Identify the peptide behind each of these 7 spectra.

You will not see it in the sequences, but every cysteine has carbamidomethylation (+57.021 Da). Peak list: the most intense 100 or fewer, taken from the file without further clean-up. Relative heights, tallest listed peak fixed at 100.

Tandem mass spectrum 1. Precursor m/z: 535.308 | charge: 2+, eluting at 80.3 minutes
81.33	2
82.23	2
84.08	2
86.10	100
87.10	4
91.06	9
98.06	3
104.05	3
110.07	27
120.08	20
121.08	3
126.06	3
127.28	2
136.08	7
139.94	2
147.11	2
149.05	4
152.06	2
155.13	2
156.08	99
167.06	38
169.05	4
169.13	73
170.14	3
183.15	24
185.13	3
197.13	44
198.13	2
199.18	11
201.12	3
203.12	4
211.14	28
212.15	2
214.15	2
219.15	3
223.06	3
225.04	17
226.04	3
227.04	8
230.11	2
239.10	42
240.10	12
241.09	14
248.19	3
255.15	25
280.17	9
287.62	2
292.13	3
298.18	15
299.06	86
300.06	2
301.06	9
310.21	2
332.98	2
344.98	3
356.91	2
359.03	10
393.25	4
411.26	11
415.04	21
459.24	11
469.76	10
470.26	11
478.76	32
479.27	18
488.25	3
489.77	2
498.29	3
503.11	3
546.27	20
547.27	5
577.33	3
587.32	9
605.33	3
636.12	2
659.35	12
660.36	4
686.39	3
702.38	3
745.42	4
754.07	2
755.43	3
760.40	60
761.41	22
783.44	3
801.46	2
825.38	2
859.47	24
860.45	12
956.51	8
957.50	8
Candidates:
1) IPVTLSGFVH [0.99]
Theoretical neutral mass: 1068.5968 Da
Labelled peaks: 86.10 is imm(L/I), 87.10 is imm(L/I) M+1, 110.07 is imm(H), 120.08 is imm(F), 121.08 is imm(F) M+1, 156.08 is y1, 169.13 is internal PV-CO, 170.14 is internal PV-CO M+1, 183.15 is a2, 197.13 is internal PV, 198.13 is internal PV M+1, 201.12 is internal VT, 211.14 is b2, 212.15 is b2 M+1, 255.15 is y2, 280.17 is internal PVT-H2O, 292.13 is internal SGF, 298.18 is internal PVT, 310.21 is b3, 393.25 is b4-H2O, 411.26 is b4, 459.24 is y4, 469.76 is y9-H2O(2+), 470.26 is y9-H2O(2+) M+1, 478.76 is y9(2+), 479.27 is y9(2+) M+1, 498.29 is internal PVTLS, 546.27 is y5, 547.27 is y5 M+1, 659.35 is y6, 660.36 is y6 M+1, 760.40 is y7, 761.41 is y7 M+1, 859.47 is y8, 956.51 is y9

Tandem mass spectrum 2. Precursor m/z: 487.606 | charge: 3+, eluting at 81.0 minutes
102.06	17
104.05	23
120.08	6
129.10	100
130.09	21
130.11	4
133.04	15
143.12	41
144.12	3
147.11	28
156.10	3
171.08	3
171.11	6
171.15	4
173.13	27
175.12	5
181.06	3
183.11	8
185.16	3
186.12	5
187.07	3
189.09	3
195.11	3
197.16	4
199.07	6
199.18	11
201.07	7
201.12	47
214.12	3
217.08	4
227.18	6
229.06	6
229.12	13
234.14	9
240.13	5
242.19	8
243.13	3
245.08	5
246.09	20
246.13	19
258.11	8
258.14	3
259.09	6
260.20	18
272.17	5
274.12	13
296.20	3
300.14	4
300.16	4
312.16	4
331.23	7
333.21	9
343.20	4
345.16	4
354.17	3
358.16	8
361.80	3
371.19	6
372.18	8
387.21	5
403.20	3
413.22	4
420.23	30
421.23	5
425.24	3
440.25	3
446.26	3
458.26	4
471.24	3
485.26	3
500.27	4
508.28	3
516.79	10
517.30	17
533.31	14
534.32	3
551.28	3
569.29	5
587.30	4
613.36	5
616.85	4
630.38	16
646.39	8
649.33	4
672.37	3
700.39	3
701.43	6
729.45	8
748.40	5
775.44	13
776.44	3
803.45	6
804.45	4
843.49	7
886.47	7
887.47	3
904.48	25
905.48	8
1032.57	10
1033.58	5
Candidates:
1) VQ[Deamidated]SLKEELLCLK [0.99]
Theoretical neutral mass: 1459.7956 Da
Labelled peaks: 102.06 is imm(E), 129.10 is y1-H2O, 130.09 is y1-NH3, 130.11 is y1-H2O M+1, 133.04 is imm(C(cam)), 147.11 is y1, 201.12 is a2, 229.12 is b2, 242.19 is y2-H2O, 260.20 is y2, 354.17 is internal EEL-H2O, 372.18 is internal EEL, 387.21 is internal LLC, 403.20 is y3-NH3, 420.23 is y3, 421.23 is y3 M+1, 458.26 is internal Q[Deamidated]SLK, 485.26 is internal EELL, 500.27 is internal LKEE, 508.28 is y8-NH3(2+), 516.79 is y8(2+), 533.31 is y4, 534.32 is y4 M+1, 616.85 is y10(2+), 646.39 is y5, 672.37 is y11-H2O(2+), 775.44 is y6, 776.44 is y6 M+1, 886.47 is y7-H2O, 887.47 is y7-H2O M+1, 904.48 is y7, 905.48 is y7 M+1, 1032.57 is y8, 1033.58 is y8 M+1

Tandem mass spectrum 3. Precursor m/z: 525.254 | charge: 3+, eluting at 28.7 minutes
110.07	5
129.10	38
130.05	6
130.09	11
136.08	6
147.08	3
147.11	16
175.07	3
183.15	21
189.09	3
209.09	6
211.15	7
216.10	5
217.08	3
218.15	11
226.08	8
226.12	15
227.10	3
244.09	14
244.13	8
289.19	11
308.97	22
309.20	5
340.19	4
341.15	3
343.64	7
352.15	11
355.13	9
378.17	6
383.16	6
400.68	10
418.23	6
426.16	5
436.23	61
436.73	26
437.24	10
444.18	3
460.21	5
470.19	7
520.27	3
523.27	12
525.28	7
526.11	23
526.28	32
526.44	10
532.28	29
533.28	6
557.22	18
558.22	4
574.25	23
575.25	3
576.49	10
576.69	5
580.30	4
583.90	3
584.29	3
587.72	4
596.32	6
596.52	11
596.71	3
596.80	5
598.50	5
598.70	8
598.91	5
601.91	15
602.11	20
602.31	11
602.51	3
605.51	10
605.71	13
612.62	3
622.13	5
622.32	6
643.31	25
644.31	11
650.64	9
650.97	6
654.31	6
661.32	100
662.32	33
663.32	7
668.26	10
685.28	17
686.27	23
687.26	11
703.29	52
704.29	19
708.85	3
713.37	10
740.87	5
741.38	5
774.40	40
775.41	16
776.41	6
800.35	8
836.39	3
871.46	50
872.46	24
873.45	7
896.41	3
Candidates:
1) DKSENEPIENEAAK [0.99]
Theoretical neutral mass: 1572.7267 Da
Labelled peaks: 129.10 is y1-H2O, 130.09 is y1-NH3, 147.11 is y1, 183.15 is internal PI-CO, 189.09 is internal SE-CO, 211.15 is internal PI, 216.10 is internal EN-CO, 217.08 is internal SE, 218.15 is y2, 226.08 is internal EN-H2O, 226.12 is b2-H2O, 227.10 is b2-NH3, 244.09 is internal EN, 244.13 is b2, 289.19 is y3, 340.19 is internal EPI, 341.15 is internal NEP, 343.64 is b6-NH3(2+), 352.15 is b6(2+), 400.68 is b7(2+), 418.23 is y4, 436.23 is y8(2+), 436.73 is y8(2+) M+1, 437.24 is y8(2+) M+2, 444.18 is internal ENEA, 470.19 is internal ENEP, 532.28 is y5, 533.28 is y5 M+1, 557.22 is b5-NH3, 558.22 is b5-NH3 M+1, 574.25 is b5, 575.25 is b5 M+1, 643.31 is y6-H2O, 654.31 is internal PIENEA, 661.32 is y6, 662.32 is y6 M+1, 663.32 is y6 M+2, 685.28 is b6-H2O, 686.27 is b6-NH3, 687.26 is b6-NH3 M+1, 703.29 is b6, 774.40 is y7, 775.41 is y7 M+1, 776.41 is y7 M+2, 800.35 is b7, 871.46 is y8, 872.46 is y8 M+1, 896.41 is b8-NH3

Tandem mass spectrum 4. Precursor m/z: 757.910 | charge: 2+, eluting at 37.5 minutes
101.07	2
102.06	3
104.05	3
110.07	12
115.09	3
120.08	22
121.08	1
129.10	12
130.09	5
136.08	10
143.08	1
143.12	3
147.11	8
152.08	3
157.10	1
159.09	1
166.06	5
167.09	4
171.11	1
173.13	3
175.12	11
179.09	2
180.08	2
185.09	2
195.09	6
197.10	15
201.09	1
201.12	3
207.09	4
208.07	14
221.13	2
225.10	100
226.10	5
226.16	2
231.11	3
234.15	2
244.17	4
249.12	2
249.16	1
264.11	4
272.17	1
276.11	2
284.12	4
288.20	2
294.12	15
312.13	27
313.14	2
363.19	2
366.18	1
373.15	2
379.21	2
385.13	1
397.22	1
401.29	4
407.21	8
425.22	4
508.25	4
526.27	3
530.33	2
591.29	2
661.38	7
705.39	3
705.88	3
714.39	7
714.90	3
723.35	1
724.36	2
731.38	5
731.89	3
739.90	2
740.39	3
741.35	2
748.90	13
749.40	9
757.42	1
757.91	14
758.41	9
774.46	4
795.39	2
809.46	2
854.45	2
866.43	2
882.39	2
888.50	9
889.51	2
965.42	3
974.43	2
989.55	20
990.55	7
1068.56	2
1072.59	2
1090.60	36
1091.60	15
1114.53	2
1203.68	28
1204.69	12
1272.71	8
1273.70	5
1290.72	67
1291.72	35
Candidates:
1) SHSLTTNIMEILR [0.99]
Theoretical neutral mass: 1513.7923 Da
Labelled peaks: 102.06 is imm(E), 104.05 is imm(M), 110.07 is imm(H), 173.13 is internal SL-CO, 175.12 is y1, 197.10 is a2, 201.12 is internal SL, 207.09 is b2-H2O, 225.10 is b2, 226.10 is b2 M+1, 288.20 is y2, 294.12 is b3-H2O, 312.13 is b3, 313.14 is b3 M+1, 397.22 is a4, 401.29 is y3, 407.21 is b4-H2O, 425.22 is b4, 508.25 is b5-H2O, 526.27 is b5, 530.33 is y4, 661.38 is y5, 705.39 is y12-H2O(2+), 705.88 is y12-H2O(2+) M+1, 714.39 is y12(2+), 714.90 is y12(2+) M+1, 723.35 is b7-H2O, 741.35 is b7, 748.90 is precursor-H2O(2+), 749.40 is precursor-H2O(2+) M+1, 757.91 is precursor(2+), 758.41 is precursor(2+) M+1, 774.46 is y6, 854.45 is b8, 888.50 is y7, 889.51 is y7 M+1, 989.55 is y8, 990.55 is y8 M+1, 1072.59 is y9-H2O, 1090.60 is y9, 1091.60 is y9 M+1, 1114.53 is b10, 1203.68 is y10, 1204.69 is y10 M+1, 1272.71 is y11-H2O, 1273.70 is y11-H2O M+1, 1290.72 is y11, 1291.72 is y11 M+1

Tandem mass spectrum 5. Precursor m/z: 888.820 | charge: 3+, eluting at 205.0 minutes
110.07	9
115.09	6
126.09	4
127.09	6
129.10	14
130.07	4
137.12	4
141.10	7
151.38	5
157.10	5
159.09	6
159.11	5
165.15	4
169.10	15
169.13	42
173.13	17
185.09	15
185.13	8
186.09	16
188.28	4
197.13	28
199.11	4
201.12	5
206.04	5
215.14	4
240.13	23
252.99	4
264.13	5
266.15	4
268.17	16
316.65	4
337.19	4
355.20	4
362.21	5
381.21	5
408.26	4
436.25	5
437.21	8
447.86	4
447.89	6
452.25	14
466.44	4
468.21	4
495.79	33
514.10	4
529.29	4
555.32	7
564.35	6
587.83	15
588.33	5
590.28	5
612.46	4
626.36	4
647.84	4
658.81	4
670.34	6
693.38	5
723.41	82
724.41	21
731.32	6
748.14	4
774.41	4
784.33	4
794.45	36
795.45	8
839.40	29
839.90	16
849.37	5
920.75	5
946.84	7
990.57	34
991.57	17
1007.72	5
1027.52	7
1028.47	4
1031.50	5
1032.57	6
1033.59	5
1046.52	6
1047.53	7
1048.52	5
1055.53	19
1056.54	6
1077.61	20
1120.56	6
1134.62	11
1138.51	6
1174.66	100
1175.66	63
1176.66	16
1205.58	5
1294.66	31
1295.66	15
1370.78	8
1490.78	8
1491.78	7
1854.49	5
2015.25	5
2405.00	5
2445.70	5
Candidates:
1) SLGQSEEKPVPAAPVPSPVAPAPVPSR [0.90]
Theoretical neutral mass: 2663.4283 Da
Labelled peaks: 141.10 is internal PA-CO, 157.10 is internal PS-CO, 169.10 is internal PA, 169.13 is internal PV-CO, 173.13 is a2, 185.09 is internal PS, 186.09 is internal GQ, 197.13 is internal PV, 201.12 is b2, 240.13 is b3-H2O, 266.15 is internal PAP, 268.17 is internal VPA, 337.19 is internal PAAP, 355.20 is internal EKP, 362.21 is y7(2+), 381.21 is internal PVPS, 436.25 is internal PVPAA, 452.25 is internal PSPVA, 495.79 is y10(2+), 555.32 is y5, 587.83 is y12(2+), 588.33 is y12(2+) M+1, 626.36 is y6, 647.84 is b13(2+), 723.41 is y7, 724.41 is y7 M+1, 731.32 is b7, 794.45 is y8, 795.45 is y8 M+1, 990.57 is y10, 991.57 is y10 M+1, 1055.53 is b10, 1056.54 is b10 M+1, 1077.61 is y11, 1174.66 is y12, 1175.66 is y12 M+1, 1176.66 is y12 M+2, 1294.66 is b13, 1295.66 is b13 M+1, 1370.78 is y14, 1490.78 is b15, 1491.78 is b15 M+1

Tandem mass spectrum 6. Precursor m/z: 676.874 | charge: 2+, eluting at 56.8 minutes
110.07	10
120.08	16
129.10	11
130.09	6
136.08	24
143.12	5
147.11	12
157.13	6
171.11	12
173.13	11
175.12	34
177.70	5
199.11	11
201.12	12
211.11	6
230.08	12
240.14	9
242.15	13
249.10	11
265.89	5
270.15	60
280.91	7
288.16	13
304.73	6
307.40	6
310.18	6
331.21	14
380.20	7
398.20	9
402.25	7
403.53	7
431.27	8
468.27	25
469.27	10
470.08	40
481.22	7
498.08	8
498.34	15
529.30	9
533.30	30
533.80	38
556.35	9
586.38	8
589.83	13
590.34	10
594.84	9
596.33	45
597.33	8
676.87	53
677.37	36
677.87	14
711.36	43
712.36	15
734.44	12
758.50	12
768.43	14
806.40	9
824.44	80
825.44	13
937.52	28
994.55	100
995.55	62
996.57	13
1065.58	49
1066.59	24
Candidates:
1) SSLAGLLDQHGVR [0.99]
Theoretical neutral mass: 1351.7208 Da
Labelled peaks: 110.07 is imm(H), 143.12 is internal GL-CO, 171.11 is internal GL, 173.13 is internal SL-CO, 175.12 is y1, 201.12 is internal SL, 242.15 is internal LAG, 270.15 is b3-H2O, 288.16 is b3, 331.21 is y3, 398.20 is b5-H2O, 468.27 is y4, 469.27 is y4 M+1, 529.30 is b6, 533.30 is y10(2+), 533.80 is y10(2+) M+1, 589.83 is y11(2+), 590.34 is y11(2+) M+1, 596.33 is y5, 597.33 is y5 M+1, 676.87 is precursor(2+), 677.37 is precursor(2+) M+1, 677.87 is precursor(2+) M+2, 711.36 is y6, 712.36 is y6 M+1, 824.44 is y7, 825.44 is y7 M+1, 937.52 is y8, 994.55 is y9, 995.55 is y9 M+1, 1065.58 is y10

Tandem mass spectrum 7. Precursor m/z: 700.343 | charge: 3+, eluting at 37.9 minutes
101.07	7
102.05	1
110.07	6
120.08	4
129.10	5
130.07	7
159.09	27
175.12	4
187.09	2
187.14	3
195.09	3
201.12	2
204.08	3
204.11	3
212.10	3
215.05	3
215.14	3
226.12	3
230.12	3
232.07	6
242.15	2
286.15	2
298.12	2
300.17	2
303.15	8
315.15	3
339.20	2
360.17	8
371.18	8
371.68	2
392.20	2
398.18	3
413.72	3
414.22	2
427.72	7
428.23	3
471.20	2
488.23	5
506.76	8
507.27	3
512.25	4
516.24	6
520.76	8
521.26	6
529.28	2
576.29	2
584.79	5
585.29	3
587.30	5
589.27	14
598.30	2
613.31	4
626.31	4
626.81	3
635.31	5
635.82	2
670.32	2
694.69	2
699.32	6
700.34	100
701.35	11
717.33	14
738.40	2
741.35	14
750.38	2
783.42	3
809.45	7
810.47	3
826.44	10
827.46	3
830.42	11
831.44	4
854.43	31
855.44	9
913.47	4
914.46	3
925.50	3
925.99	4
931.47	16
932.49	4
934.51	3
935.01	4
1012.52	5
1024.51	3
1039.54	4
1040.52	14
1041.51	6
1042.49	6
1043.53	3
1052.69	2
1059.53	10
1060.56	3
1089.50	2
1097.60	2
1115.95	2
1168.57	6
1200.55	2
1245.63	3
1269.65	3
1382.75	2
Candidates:
1) ACQRPQLWQTIQTQGHF [0.99]
Theoretical neutral mass: 2098.0167 Da
Labelled peaks: 101.07 is imm(Q), 110.07 is imm(H), 120.08 is imm(F), 159.09 is imm(W), 187.14 is internal TI-CO, 195.09 is internal GH, 204.08 is a2, 212.10 is internal QT-H2O, 215.14 is internal TI, 226.12 is internal PQ, 230.12 is internal QT, 232.07 is b2, 242.15 is internal QL, 300.17 is internal LW, 303.15 is y2, 315.15 is internal WQ, 339.20 is internal PQL, 360.17 is y3, 371.18 is b6(2+), 371.68 is b6(2+) M+1, 427.72 is b7(2+), 428.23 is internal QLW, 471.20 is y4-NH3, 488.23 is y4, 512.25 is b8-NH3(2+), 516.24 is b4, 520.76 is b8(2+), 521.26 is b8(2+) M+1, 529.28 is internal LWQT, 576.29 is b9-NH3(2+), 584.79 is b9(2+), 585.29 is b9(2+) M+1, 589.27 is y5, 626.31 is b10-H2O(2+), 626.81 is b10-H2O(2+) M+1, 635.31 is b10(2+), 717.33 is y6, 741.35 is b6, 826.44 is a7, 830.42 is y7, 854.43 is b7, 855.44 is b7 M+1, 913.47 is y8-H2O, 925.99 is y15-NH3(2+), 931.47 is y8, 1012.52 is a8, 1040.52 is b8, 1042.49 is y9-NH3, 1059.53 is y9, 1168.57 is b9

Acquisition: Source species: Homo sapiens. The fragments were produced by HCD.